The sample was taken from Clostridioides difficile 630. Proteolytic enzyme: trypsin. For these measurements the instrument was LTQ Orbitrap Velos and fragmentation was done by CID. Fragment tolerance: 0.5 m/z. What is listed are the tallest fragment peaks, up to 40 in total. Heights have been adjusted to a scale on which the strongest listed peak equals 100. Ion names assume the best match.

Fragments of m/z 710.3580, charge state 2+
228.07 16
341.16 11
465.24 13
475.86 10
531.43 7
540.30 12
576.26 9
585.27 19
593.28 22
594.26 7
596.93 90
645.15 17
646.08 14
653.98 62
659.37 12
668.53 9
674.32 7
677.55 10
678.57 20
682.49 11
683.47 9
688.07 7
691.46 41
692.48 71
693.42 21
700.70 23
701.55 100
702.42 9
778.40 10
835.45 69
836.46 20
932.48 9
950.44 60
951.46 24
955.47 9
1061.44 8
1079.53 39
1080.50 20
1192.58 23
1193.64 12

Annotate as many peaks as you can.
465.24 y5, 593.28 y6, 778.40 y8, 835.45 y9, 950.44 y10, 475.86 y10^2, 1079.53 y11, 540.30 y11^2, 1192.58 y12, 596.93 y12^2, 653.98 y13^2, 228.07 b2, 341.16 b3, 585.27 b5, 955.47 b9, 576.26 y6-NH3, 932.48 y10-H2O, 1061.44 y11-H2O, 531.43 y11-H2O^2, 701.55 precursor-H2O^2, 594.26 y6 13C, 836.46 y9 13C, 951.46 y10 13C, 1080.50 y11 13C, 1193.64 y12 13C

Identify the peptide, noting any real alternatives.
1. INLEDGGKQSSGSK [99%]

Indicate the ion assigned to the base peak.
At m/z 701.55 the ion is precursor-H2O^2, which denotes the whole peptide after loss of water.